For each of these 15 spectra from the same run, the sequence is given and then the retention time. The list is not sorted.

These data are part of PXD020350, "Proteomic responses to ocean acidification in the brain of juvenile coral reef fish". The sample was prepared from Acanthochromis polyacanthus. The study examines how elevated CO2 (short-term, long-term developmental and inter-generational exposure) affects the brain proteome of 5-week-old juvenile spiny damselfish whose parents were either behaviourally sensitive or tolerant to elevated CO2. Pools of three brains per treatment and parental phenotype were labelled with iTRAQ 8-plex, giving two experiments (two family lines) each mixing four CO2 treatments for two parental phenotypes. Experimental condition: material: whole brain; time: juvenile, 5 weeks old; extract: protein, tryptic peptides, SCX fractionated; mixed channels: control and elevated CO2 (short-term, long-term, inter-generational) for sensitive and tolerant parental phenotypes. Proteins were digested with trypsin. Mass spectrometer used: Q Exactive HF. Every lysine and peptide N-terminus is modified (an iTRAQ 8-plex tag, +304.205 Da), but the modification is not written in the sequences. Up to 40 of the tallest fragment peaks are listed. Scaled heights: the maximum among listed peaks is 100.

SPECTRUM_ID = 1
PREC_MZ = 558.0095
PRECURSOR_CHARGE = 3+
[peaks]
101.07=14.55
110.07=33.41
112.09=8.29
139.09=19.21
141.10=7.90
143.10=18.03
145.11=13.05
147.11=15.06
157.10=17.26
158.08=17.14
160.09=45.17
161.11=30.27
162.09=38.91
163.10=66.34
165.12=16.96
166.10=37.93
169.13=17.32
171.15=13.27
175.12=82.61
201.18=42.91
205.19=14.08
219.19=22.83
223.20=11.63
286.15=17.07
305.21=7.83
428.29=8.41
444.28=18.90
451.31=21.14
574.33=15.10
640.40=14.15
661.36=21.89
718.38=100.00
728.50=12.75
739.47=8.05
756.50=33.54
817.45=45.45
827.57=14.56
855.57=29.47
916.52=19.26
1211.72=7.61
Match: RPVVVVGSSALQR (0.99)
Peak assignments: 101.07: imm(Q) | 112.09: imm(R-NH3) | 157.10: int(VG) | 175.12: y1 | 286.15: y2-NH3 | 305.21: intact tag | 428.29: b5^2 | 574.33: y5 | 640.40: b3-NH3 | 661.36: y6 | 718.38: y7 | 739.47: b4-NH3 | 756.50: b4 | 817.45: y8 | 827.57: a5 | 855.57: b5 | 916.52: y9 | 1211.72: y12
Elution time: 17.5 minutes

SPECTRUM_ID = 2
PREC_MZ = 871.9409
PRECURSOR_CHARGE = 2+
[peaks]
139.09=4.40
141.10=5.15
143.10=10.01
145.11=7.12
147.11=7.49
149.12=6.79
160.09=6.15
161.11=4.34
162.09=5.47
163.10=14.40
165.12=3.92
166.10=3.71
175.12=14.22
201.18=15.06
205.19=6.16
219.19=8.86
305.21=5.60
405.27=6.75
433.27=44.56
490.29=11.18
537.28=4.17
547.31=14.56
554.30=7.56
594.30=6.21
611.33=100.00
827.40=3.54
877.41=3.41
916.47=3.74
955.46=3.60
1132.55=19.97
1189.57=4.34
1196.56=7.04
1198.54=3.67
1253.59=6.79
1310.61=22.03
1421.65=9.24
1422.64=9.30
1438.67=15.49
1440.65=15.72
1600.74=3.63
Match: QGGPGSQTDGPPGQR (0.99)
Peak assignments: 175.12: y1 | 305.21: intact tag | 405.27: a1 | 433.27: b1 | 490.29: b2 | 537.28: y5-NH3 | 547.31: b3 | 554.30: y5 | 594.30: y6-NH3 | 611.33: y6 | 827.40: y8 | 916.47: b7 | 955.46: y9 | 1132.55: b9 | 1189.57: b10 | 1196.56: y12 | 1253.59: y13 | 1310.61: y14
Elution time: 8.8 minutes

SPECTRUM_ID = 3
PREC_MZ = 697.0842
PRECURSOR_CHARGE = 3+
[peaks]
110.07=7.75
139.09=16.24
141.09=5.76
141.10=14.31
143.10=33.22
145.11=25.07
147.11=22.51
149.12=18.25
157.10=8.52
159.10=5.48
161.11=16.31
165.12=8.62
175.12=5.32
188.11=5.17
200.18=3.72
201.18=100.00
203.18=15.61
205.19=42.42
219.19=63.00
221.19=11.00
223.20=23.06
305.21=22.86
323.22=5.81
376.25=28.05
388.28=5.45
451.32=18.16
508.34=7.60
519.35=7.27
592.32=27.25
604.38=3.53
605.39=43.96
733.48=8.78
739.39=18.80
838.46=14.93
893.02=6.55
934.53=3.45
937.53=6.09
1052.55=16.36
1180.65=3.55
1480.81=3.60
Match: ATDFVVDKPGK (0.99)
Peak assignments: 305.21: intact tag | 376.25: b1 | 451.32: y1 | 508.34: y2 | 519.35: y4^2 | 592.32: b3 | 605.39: y3 | 739.39: b4 | 838.46: b5 | 937.53: b6 | 1052.55: b7
Elution time: 19.4 minutes

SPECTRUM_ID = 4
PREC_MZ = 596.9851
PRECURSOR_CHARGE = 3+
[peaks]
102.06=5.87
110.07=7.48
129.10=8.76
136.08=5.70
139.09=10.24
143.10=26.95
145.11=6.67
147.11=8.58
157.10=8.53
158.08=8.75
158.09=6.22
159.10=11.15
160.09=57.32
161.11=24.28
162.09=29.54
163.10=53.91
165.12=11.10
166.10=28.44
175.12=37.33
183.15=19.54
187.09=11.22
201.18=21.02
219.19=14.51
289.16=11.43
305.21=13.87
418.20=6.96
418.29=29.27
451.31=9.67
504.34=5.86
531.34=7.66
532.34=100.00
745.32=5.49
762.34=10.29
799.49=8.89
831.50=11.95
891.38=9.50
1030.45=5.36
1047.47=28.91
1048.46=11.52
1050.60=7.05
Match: LNPIGVENTEENR (0.99)
Peak assignments: 102.06: imm(E) | 158.09: y1-NH3 | 175.12: y1 | 289.16: y2 | 305.21: intact tag | 418.20: y3 | 418.29: b1 | 504.34: a2 | 532.34: b2 | 745.32: y6-NH3 | 762.34: y6 | 799.49: b5 | 891.38: y7 | 1030.45: y9-NH3 | 1047.47: y9
Elution time: 21.2 minutes

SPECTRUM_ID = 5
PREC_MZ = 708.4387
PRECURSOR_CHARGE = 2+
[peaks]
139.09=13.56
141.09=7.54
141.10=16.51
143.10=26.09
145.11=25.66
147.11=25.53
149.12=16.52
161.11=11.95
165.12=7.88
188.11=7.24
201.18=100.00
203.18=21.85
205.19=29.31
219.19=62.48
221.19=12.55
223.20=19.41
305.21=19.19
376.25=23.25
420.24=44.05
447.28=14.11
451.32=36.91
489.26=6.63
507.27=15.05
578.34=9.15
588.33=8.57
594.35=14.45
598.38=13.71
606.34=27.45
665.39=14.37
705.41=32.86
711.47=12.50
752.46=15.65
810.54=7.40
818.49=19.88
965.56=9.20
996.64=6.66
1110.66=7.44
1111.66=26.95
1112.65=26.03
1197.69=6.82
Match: DSVVLFK (0.98)
Peak assignments: 305.21: intact tag | 420.24: b1 | 451.32: y1 | 489.26: b2-H2O | 507.27: b2 | 578.34: a3 | 588.33: b3-H2O | 598.38: y2 | 606.34: b3 | 705.41: b4 | 711.47: y3 | 810.54: y4 | 818.49: b5 | 965.56: b6 | 996.64: y6
Elution time: 24.6 minutes

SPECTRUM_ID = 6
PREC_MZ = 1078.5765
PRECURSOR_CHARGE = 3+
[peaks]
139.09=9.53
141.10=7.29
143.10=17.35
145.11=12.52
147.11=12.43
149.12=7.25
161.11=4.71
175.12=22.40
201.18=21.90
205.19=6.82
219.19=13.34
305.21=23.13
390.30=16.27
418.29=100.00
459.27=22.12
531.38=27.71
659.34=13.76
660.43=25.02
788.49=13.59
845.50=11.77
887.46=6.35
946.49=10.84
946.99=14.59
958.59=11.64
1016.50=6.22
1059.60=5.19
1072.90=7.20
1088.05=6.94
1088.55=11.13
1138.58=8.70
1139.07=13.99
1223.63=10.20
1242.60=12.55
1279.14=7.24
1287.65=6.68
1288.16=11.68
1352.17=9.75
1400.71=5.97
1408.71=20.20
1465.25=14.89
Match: ILEQGITGPEGHVLSRPEEVEAEAVNR (0.99)
Peak assignments: 175.12: y1 | 305.21: intact tag | 390.30: a1 | 418.29: b1 | 459.27: y4 | 531.38: b2 | 659.34: y6 | 660.43: b3 | 788.49: b4 | 845.50: b5 | 887.46: y8 | 946.49: y17^2 | 946.99: y17^2+i | 958.59: b6 | 1016.50: y9 | 1072.90: prec-NH3^3 | 1088.05: y20^2 | 1088.55: y20^2+i | 1138.58: y21^2 | 1223.63: y23^2 | 1242.60: y11 | 1279.14: y24-NH3^2 | 1287.65: y24^2 | 1288.16: y24^2+i | 1352.17: y25^2 | 1408.71: y26^2
Elution time: 27.8 minutes

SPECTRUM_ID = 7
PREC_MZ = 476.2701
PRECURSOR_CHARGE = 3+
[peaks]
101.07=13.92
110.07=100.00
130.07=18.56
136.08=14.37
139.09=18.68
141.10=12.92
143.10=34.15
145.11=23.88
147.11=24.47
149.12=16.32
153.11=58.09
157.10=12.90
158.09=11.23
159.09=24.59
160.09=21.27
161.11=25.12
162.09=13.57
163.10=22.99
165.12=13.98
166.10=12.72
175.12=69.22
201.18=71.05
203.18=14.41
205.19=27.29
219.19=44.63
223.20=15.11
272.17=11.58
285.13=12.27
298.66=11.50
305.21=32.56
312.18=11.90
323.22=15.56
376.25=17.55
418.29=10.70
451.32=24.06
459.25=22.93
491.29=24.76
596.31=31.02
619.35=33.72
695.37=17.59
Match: WQIVHFHR (0.99)
Peak assignments: 101.07: imm(Q) | 110.07: imm(H) | 158.09: y1-NH3 | 159.09: imm(W) | 175.12: y1 | 298.66: y4^2 | 305.21: intact tag | 312.18: y2 | 459.25: y3 | 491.29: b1 | 596.31: y4 | 619.35: b2 | 695.37: y5
Elution time: 18.7 minutes

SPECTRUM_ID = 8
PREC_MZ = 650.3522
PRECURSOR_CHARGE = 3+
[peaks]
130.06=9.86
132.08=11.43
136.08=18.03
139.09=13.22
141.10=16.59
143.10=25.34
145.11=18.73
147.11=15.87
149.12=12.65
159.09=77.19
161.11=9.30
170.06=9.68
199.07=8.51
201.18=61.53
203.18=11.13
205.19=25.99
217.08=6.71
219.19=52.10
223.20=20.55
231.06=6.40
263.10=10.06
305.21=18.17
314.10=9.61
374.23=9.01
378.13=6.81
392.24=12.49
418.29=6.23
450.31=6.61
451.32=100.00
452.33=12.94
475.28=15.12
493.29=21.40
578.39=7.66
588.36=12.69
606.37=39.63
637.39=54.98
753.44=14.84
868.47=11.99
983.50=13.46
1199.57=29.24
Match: STIFDDTDLWK (0.99)
Peak assignments: 159.09: imm(W) | 199.07: int(DT-H2O) | 217.08: int(DT) | 231.06: int(DD) | 263.10: int(FD) | 305.21: intact tag | 378.13: int(FDD) | 392.24: b1 | 451.32: y1 | 475.28: b2-H2O | 493.29: b2 | 588.36: b3-H2O | 606.37: b3 | 637.39: y2 | 753.44: b4 | 868.47: b5 | 983.50: b6 | 1199.57: b8
Elution time: 33.6 minutes

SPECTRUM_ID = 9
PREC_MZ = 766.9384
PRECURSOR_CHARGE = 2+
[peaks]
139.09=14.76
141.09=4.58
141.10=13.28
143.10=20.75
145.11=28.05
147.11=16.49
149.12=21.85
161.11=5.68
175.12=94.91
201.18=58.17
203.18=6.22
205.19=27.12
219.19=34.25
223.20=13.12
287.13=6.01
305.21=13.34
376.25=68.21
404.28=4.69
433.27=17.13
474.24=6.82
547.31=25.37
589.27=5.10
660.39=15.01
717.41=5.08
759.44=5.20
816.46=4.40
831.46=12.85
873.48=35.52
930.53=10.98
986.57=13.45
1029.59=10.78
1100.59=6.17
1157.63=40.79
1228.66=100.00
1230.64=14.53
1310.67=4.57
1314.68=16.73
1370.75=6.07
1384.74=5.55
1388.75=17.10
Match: AGNLGGGVVSIER (0.99)
Peak assignments: 175.12: y1 | 287.13: y2-NH3 | 305.21: intact tag | 376.25: b1 | 433.27: b2 | 547.31: b3 | 660.39: b4 | 717.41: b5 | 759.44: y7 | 816.46: y8 | 831.46: b7 | 873.48: y9 | 930.53: b8 | 986.57: y10 | 1029.59: b9 | 1100.59: y11 | 1157.63: y12
Elution time: 21.8 minutes

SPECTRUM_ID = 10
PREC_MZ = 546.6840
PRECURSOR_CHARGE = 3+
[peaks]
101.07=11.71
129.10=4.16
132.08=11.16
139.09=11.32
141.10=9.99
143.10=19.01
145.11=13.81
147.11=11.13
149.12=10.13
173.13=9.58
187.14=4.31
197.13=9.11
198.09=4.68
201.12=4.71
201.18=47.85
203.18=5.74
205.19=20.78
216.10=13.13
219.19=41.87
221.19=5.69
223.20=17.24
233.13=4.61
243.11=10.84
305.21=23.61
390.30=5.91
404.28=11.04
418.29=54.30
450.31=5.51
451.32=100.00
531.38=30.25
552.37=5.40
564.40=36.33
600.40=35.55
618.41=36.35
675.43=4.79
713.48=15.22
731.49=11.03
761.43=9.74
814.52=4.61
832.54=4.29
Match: LLSLTNQLK (0.99)
Peak assignments: 101.07: imm(Q) | 173.13: int(LS-CO) | 198.09: int(TN-H2O) | 201.12: int(LS) | 216.10: int(TN) | 243.11: int(NQ) | 305.21: intact tag | 390.30: a1 | 418.29: b1 | 451.32: y1 | 531.38: b2 | 564.40: y2 | 600.40: b3-H2O | 618.41: b3 | 675.43: y3-NH3 | 713.48: b4-H2O | 731.49: b4 | 832.54: b5
Elution time: 31.6 minutes

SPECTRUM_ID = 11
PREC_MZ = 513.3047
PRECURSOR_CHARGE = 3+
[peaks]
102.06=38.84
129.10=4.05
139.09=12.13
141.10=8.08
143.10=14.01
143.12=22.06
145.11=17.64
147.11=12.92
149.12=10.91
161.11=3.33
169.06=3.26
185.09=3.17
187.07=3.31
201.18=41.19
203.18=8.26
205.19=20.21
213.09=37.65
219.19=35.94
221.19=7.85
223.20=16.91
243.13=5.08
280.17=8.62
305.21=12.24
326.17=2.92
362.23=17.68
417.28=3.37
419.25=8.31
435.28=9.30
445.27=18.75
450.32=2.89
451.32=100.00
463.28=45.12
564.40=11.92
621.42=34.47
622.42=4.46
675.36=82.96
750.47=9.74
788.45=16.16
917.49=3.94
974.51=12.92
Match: GTPDLEGLK (0.99)
Peak assignments: 102.06: imm(E) | 169.06: int(EG-H2O) | 185.09: int(PD-CO) | 187.07: int(EG) | 213.09: int(PD) | 243.13: int(LE) | 305.21: intact tag | 326.17: int(PDL) | 362.23: b1 | 435.28: a2 | 445.27: b2-H2O | 451.32: y1 | 463.28: b2 | 564.40: y2 | 621.42: y3 | 675.36: b4 | 750.47: y4 | 788.45: b5 | 917.49: b6 | 974.51: b7
Elution time: 22.0 minutes

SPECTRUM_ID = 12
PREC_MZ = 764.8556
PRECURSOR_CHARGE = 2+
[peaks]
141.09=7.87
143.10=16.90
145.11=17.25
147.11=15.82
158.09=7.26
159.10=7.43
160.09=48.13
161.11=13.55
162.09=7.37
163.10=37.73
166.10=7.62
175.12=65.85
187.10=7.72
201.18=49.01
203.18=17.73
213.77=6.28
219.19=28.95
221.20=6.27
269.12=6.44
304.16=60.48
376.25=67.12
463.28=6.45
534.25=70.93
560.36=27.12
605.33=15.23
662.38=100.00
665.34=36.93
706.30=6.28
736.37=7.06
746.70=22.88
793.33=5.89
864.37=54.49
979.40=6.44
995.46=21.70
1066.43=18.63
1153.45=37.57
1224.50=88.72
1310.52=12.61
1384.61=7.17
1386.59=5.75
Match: ASSDASGDTEER (0.99)
Peak assignments: 158.09: y1-NH3 | 175.12: y1 | 304.16: y2 | 376.25: b1 | 463.28: b2 | 534.25: y4 | 665.34: b4 | 706.30: y6 | 736.37: b5 | 793.33: y7 | 864.37: y8 | 979.40: y9 | 995.46: b8 | 1066.43: y10 | 1153.45: y11
Elution time: 6.3 minutes

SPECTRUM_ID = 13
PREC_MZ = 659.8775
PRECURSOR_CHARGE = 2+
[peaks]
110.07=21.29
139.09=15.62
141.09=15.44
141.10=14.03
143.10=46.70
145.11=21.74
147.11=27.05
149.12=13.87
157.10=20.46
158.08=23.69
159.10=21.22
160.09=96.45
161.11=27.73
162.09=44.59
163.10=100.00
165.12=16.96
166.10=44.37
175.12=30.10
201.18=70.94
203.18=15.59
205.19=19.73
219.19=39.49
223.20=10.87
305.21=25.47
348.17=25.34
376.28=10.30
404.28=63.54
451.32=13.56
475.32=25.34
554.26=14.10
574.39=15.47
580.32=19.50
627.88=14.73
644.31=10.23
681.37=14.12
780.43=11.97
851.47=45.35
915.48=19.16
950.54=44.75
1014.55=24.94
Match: VAVTPPGM[Oxidation]AR (0.99)
Peak assignments: 175.12: y1 | 305.21: intact tag | 376.28: a1 | 404.28: b1 | 475.32: b2 | 574.39: b3 | 580.32: y6-CH4SO | 627.88: prec-CH4SO^2 | 644.31: y6 | 681.37: y7-CH4SO | 780.43: y8-CH4SO | 851.47: y9-CH4SO | 915.48: y9
Elution time: 15.2 minutes

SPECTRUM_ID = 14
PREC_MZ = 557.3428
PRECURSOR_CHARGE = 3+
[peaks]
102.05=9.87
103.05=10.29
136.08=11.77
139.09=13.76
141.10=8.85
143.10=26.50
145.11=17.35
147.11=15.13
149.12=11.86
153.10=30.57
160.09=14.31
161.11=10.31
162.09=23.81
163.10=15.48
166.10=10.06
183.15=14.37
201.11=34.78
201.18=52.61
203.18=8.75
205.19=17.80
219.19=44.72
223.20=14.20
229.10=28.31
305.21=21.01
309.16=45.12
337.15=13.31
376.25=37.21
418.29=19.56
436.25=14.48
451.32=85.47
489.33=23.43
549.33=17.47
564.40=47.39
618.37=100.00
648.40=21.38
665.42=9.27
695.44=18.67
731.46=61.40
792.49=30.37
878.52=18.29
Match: ALELFPMLK (0.99)
Peak assignments: 102.05: imm(E) | 201.11: int(PM-CO) | 229.10: int(PM) | 305.21: intact tag | 376.25: b1 | 451.32: y1 | 489.33: b2 | 564.40: y2 | 618.37: b3 | 695.44: y3 | 731.46: b4 | 792.49: y4 | 878.52: b5
Elution time: 38.1 minutes

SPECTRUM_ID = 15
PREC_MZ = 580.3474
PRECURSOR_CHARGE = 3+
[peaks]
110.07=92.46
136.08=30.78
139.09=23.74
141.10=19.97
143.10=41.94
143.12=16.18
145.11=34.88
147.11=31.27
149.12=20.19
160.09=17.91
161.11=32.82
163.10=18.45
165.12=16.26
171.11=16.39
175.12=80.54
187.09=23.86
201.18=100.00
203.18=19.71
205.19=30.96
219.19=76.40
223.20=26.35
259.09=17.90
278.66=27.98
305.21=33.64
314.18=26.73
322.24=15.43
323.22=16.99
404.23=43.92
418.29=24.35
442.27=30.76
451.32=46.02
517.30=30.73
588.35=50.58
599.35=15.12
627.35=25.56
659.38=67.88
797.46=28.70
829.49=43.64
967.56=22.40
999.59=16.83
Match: HGGALGLGLAALGTAR (0.99)
Peak assignments: 110.07: imm(H) | 143.12: int(LG-CO) | 171.11: int(LG) | 175.12: y1 | 278.66: b3^2 | 305.21: intact tag | 314.18: b4^2 | 404.23: y4 | 442.27: b1 | 517.30: y5 | 588.35: y6 | 599.35: a4 | 627.35: b4 | 659.38: y7 | 797.46: b6 | 829.49: y9 | 967.56: b8 | 999.59: y11
Elution time: 25.8 minutes